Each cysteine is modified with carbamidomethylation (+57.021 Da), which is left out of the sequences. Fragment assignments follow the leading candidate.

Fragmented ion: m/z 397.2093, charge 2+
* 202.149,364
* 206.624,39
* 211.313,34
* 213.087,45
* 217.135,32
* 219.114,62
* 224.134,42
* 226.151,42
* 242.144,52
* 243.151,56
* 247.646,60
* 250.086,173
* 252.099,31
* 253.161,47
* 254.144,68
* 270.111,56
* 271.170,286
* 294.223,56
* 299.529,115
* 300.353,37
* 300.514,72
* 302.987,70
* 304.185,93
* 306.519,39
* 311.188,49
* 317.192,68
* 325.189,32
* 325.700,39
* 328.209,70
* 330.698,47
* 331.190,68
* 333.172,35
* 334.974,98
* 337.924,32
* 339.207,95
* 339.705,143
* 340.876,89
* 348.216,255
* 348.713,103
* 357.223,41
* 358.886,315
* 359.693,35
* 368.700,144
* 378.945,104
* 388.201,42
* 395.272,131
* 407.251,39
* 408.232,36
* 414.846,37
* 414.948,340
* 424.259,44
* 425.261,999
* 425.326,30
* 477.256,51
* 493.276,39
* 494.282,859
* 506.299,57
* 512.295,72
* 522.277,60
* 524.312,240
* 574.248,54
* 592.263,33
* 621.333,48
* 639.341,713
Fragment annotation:
639.341 y5
524.312 y4
368.700 y6^2
395.272 y3
254.144 y4-NH3^2
506.299 y4-H2O
294.223 y2
270.111 b3
621.333 y5-H2O
388.201 prec-H2O^2
359.693 y6-H2O^2
252.099 b3-H2O
Match: GPDETLR[Label:13C(6)] (confidence 0.90)
Mods: a heavy SILAC label on R7
Cleavages seen: 5 of 6
Precursor neutral mass: 792.404 Da

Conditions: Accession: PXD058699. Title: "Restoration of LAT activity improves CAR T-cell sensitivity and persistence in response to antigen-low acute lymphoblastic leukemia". Sample species: Homo sapiens. Recorded for this sample: strain: Jurkat (CD22BBz CAR clone) co-incubated with NALM6; material: cells; time: 15 min co-incubation; extract: phosphopeptides (TiO2 and Fe-NTA enrichment); fraction: high pH fraction 6. Protease: trypsin. Spectra from Q Exactive HF-X, fragmentation method HCD.